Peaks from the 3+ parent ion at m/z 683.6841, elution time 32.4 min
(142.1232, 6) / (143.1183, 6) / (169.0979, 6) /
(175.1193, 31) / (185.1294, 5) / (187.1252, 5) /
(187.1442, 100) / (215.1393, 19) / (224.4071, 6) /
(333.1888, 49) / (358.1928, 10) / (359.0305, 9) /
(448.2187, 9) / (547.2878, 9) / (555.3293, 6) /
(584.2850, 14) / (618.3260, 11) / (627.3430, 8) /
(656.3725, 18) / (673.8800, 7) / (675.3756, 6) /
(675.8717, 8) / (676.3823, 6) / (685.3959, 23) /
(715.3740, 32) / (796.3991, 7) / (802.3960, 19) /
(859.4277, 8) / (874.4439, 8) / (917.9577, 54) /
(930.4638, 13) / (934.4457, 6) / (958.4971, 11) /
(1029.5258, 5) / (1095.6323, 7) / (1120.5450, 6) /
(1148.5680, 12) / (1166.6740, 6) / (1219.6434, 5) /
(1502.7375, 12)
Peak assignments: 169.0979 internal-PA | 175.1193 y1 | 187.1442 a2 | 215.1393 b2 | 333.1888 y3 | 358.1928 y7++ | 448.2187 y4 | 547.2878 y5 | 618.3260 y6 | 715.3740 y7 | 796.3991 y15++ | 802.3960 y8 | 874.4439 y17++ | 917.9577 y18++ | 958.4971 y10 | 1029.5258 y11 | 1148.5680 b11 | 1502.7375 b15
Best hit: TISGVYRNEAGVSPAVDGTR, high
Modifications: none; Mass error: +0.9 ppm; Explained intensity: 69%; Cleavages seen: 13 of 19; Precursor neutral mass: 2048.030 Da

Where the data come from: The analysed material came from Streptomyces peucetius subsp. caesius. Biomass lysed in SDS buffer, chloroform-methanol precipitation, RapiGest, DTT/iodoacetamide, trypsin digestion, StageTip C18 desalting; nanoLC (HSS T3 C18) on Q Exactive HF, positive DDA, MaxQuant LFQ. Proteins were subjected to digestion with trypsin. Which instrument and fragmentation? Q Exactive HF and HCD.